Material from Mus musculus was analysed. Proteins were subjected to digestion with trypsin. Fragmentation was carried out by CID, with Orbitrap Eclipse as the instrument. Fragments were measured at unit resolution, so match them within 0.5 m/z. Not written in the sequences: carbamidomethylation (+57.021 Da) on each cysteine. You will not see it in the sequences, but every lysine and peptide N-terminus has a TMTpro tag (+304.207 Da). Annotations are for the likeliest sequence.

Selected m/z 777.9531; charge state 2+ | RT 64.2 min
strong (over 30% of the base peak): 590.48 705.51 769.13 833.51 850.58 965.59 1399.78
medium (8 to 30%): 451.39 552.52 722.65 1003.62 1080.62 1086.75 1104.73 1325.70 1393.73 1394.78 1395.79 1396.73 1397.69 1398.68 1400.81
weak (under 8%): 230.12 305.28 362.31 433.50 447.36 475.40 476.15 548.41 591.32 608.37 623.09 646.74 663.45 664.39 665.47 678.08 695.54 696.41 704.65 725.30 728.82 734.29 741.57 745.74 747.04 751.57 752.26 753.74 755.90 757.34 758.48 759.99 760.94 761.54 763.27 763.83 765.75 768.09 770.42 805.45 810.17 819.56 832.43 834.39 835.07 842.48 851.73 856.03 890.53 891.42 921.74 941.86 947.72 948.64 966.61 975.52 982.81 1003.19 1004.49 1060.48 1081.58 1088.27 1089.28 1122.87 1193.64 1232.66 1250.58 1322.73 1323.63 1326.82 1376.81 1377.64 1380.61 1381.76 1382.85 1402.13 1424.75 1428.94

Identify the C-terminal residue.
K, that is, lysine.

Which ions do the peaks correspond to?
b1 at 362.31, a2 at 447.36, y1 at 451.39, b2 at 475.40, y2 at 552.52, b3 at 590.48, b3 M+1 at 591.32, y3 at 665.47, b4 at 705.51, y4 at 722.65, prec-H2O^2+ at 769.13, b5 at 833.51, b5 M+1 at 834.39, y5 at 850.58, y5 M+1 at 851.73, b6 at 890.53, b6 M+1 at 891.42, y6-H2O at 947.72, y6 at 965.59, y6 M+1 at 966.61, b7 at 1003.62, b7 M+1 at 1004.49, y7 at 1080.62, y7 M+1 at 1081.58, b8-H2O at 1086.75, b8 at 1104.73

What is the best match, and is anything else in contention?
GLDDQGLTK, 0.99

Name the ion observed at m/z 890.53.
You are looking at b6 at m/z 890.53, which corresponds to the first 6 residues (GLDDQG), charge 1+.

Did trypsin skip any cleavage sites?
No, none.

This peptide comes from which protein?
Polypyrimidine tract-binding protein 2 (Ptbp2, Q91Z31), residues 421 to 429.